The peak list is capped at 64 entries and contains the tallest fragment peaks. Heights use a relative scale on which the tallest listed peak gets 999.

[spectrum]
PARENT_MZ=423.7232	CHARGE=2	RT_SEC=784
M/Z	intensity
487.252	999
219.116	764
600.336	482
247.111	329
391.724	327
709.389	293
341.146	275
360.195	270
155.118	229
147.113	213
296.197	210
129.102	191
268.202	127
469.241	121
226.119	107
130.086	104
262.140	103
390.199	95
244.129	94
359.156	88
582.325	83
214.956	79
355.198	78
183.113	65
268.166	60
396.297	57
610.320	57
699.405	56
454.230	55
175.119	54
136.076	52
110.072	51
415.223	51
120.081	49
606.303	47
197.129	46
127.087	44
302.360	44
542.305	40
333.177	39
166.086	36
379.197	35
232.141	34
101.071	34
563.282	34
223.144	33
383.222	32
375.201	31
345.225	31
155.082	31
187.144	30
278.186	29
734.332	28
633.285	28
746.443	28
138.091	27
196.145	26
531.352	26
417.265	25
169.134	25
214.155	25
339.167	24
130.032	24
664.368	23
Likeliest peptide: M[+15.9949]VLPGADK
Assignment confidence: 99%
Could also be: none close
Modified residues: oxidation on M1; Precursor mass error: +0.2 ppm; Explained intensity: 70%; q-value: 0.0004; Neutral mass: 845.432 Da
What each peak is: {"487.252": "y5", "219.116": "a2", "600.336": "y6", "247.111": "b2", "391.724": "prec-CH4SO++", "341.146": "int. PGAD", "360.195": "b3", "147.113": "y1", "296.197": "b3-CH4SO", "129.102": "y1-H2O", "469.241": "y5-H2O", "226.119": "int. PGA", "130.086": "y1-NH3", "262.140": "y2", "390.199": "y4", "244.129": "y5++", "582.325": "y6-H2O", "183.113": "b2-CH4SO", "268.166": "int. LPG", "699.405": "y7", "127.087": "int. PG-CO", "333.177": "y3", "155.082": "int. PG"}

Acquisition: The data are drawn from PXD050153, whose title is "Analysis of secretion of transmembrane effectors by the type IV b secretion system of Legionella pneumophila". The specimen is from Legionella pneumophila. The proteins underwent trypsin digestion. Fragmentation by HCD; spectra measured on Q Exactive.